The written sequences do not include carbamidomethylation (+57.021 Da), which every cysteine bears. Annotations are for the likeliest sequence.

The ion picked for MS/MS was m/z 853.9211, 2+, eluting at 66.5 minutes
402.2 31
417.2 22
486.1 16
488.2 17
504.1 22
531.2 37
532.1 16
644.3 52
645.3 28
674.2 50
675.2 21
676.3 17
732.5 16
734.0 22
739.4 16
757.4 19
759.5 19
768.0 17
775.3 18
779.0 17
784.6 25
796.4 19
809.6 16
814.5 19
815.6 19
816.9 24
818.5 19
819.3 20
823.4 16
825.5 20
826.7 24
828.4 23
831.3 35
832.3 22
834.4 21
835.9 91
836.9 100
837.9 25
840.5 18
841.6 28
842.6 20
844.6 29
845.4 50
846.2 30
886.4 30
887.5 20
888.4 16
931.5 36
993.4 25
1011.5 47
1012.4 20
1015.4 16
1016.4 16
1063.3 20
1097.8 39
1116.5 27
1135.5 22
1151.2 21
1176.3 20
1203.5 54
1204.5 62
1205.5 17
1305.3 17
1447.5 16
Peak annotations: y4 = 402.2, y5 = 531.2, y6 = 644.3, y7 = 757.4, y8 = 886.4, y9 = 1015.4, y10 = 1116.5, y11 = 1203.5, y14 2+ = 768.0, y15 2+ = 818.5, b5 = 504.1, b10 = 1063.3, b11 = 1176.3, b12 = 1305.3, b14 = 1447.5, b5-H2O = 486.1, b7-H2O = 674.2, y5 isotope = 532.1, y6 isotope = 645.3, b7-H2O isotope = 675.2, y8 isotope = 887.5
Assignment: ATDSESTEEILEAALK
Probability: 0.99
Other candidates: nothing close
Modified residues: none
Explained intensity: 32%
Bonds covered: 11 of 15
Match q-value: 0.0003
Precursor neutral mass: 1705.828 Da
Order not shown by the fragments: D3-E5, L15-K16

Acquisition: Cleaved with trypsin. Fragmentation mode: CID. Fragment masses are of low resolution, good to about 0.5 m/z.